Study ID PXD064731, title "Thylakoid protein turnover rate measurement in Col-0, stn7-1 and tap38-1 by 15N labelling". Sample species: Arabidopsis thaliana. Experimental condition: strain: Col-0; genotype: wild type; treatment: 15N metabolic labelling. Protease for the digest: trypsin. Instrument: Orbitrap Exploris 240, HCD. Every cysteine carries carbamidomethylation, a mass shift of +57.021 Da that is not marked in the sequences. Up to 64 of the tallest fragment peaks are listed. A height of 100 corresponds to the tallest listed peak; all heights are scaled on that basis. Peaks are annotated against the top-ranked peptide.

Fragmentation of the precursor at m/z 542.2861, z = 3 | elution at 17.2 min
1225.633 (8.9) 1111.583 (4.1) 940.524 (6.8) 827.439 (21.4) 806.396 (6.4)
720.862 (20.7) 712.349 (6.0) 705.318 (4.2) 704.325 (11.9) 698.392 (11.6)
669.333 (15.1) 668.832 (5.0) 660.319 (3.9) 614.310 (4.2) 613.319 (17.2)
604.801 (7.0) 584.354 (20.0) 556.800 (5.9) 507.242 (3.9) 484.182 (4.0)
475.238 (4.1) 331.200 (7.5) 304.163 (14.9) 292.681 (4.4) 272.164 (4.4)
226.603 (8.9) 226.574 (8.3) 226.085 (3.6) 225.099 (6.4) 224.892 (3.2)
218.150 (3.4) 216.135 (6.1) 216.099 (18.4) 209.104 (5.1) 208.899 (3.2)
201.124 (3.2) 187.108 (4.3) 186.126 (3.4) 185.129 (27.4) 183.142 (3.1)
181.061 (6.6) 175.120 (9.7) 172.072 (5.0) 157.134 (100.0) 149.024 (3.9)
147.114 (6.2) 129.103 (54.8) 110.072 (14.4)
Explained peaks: y1 +K at 147.114 | y3 +PS at 331.200 | y5 +PR at 584.354 | y5++ at 292.681 | y6 +N at 698.392 | y7 +E at 827.439 | y8 +I at 940.524 | y10 +GN at 1111.583 | y11 +N at 1225.633 | y11++ at 613.319 | y13++ +SQ at 720.862 | b2 +AL at 185.129 | b3 +S at 272.164 | y1-H2O at 129.103 | y2-H2O at 216.135 | y11-NH3++ at 604.801 | y12-NH3++ at 668.832 | y13-NH3++ at 712.349 | a2 at 157.134 | int NG at 172.072 | int LS at 201.124 | int SQ at 216.099
Match: ALSQNGNIENPRPSK
How sure: 0.99
Formula: C67H113N23O24
Precursor error: +2.2 ppm
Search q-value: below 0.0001
From protein: Allene oxide cyclase 2, chloroplastic (AOC2, Q9LS02)
Residues: 66-80
Species: Arabidopsis thaliana
Observed mass: 1623.836 Da
Order not shown by the fragments: A1-L2, G6-N7, P11-R12, P13-S14